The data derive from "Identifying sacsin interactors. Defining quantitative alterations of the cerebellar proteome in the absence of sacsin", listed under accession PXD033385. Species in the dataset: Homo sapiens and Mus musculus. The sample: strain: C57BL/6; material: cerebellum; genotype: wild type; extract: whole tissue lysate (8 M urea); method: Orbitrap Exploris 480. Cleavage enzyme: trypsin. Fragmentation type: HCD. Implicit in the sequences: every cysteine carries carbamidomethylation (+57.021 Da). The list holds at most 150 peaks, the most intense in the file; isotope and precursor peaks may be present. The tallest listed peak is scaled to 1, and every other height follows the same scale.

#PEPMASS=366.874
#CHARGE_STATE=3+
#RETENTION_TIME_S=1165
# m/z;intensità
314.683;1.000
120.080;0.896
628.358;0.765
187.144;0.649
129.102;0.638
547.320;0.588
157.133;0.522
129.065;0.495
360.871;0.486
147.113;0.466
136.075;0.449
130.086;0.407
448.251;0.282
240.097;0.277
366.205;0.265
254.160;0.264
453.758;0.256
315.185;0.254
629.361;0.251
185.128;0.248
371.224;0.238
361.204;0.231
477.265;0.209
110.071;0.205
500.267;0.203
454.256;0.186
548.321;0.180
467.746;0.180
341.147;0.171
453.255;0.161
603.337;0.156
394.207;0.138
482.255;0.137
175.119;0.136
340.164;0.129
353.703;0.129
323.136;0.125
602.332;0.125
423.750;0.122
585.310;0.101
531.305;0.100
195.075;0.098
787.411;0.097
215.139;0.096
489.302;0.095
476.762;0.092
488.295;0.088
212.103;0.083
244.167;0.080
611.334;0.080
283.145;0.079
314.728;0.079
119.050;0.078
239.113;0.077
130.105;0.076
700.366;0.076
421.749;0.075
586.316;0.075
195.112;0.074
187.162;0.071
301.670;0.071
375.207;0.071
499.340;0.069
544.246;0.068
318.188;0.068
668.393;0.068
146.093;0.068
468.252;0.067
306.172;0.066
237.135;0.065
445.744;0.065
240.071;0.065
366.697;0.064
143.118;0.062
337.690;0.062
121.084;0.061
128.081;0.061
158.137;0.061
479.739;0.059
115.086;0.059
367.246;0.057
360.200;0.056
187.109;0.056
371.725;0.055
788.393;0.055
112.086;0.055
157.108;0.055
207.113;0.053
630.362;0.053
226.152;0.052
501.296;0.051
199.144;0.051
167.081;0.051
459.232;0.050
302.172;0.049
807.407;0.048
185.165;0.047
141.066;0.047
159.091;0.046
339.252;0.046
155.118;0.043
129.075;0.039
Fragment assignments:
ion	m/z
y1	147.113
y3	375.207
y4	531.305
y5	628.358
y5 2+	314.683
y6 2+	371.224
y7 2+	421.749
y1-H2O	129.102
y1-NH3	130.086
y5-NH3	611.334
y5-NH3 2+	306.172
y8-NH3 2+	477.265
b2-H2O	239.113
b2-NH3	240.097
b3-H2O	340.164
b3-NH3	341.147
b6-H2O 2+	353.703
b8-H2O 2+	467.746
p-H2O 3+	360.871
LPR internal	367.246
PRPM internal	482.255
immonium R-NH3	112.086
y1-H2O M+1	130.105
y5 2+ M+1	315.185
p-H2O 3+ M+1	361.204
y6 2+ M+1	371.725
b8-H2O 2+ M+1	468.252
y5 M+1	629.361
y5 M+2	630.362
Putative IDs:
- QQTLPRPMK - high
Elemental formula: C47H83N15O13S
Cleavages seen: 6 of 8
Order taken from the database: P7-M8